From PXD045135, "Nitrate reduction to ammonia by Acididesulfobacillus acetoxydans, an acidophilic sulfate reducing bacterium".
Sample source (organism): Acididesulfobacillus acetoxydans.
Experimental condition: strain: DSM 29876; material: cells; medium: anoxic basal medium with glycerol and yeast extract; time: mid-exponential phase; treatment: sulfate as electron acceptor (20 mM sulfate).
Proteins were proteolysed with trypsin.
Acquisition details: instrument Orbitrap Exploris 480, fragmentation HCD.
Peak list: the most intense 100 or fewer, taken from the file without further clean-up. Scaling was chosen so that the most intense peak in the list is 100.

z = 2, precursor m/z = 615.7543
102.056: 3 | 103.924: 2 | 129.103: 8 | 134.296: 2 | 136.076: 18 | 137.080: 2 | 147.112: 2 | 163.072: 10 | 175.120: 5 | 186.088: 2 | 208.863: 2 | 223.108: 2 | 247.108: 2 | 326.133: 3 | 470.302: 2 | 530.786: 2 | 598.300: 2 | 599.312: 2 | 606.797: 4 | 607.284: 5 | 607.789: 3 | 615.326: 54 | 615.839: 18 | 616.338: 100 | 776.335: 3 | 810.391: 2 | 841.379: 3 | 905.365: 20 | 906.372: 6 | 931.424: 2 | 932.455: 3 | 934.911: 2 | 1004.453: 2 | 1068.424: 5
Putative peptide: KGQEM[Oxidation]EGEYSG 0.90
Elemental formula: C49H75N13O22S
Intensity explained: 24%
Taxon: Acididesulfobacillus acetoxydans
Observed mass: 1229.494 Da
Residues the ladder does not order: K1-G7, S10-G11
Peak assignments:
163.072,y2
326.133,y3
776.335,b7
905.365,b8
1068.424,b9
186.088,internal-GQ
102.056,imm(E)
136.076,imm(Y)
137.080,imm(Y) iso1
906.372,b8 iso1